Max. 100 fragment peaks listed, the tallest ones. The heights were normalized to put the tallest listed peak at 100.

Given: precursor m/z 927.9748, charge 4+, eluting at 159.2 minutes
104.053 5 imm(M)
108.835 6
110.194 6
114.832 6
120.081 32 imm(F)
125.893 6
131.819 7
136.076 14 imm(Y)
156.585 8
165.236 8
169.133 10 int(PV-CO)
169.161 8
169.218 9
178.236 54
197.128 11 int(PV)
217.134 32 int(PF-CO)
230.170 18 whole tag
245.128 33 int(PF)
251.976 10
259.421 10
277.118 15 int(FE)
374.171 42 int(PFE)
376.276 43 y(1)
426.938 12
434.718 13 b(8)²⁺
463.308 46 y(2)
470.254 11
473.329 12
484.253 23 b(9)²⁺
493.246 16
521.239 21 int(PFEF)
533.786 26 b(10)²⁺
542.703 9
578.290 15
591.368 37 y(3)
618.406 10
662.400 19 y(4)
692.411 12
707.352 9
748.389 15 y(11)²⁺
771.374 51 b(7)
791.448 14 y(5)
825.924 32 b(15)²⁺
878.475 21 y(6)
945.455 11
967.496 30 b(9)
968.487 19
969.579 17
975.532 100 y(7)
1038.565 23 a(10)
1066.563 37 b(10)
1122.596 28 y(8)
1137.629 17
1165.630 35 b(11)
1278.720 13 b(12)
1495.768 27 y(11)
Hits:
#1 SAIRDNNPVVVLENELMYGVPFEFPSEAQSK(+229.16) 0.99
Formula: C163[13C]4H259N40[15N]O52S | Precursor error: -0.2 ppm | Intensity explained: 74% | Bond coverage: 16 of 30 | Precursor neutral mass: 3707.870 Da | Order not fixed by the main ion series: S1-N7, E13-E15, L16-V20, P21-E23

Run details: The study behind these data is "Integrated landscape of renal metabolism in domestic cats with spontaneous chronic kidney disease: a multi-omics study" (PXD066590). The sample material stems from Felis catus. The sample: material: kidney medulla. Proteins were subjected to digestion with trypsin. Spectra from Orbitrap Fusion Lumos.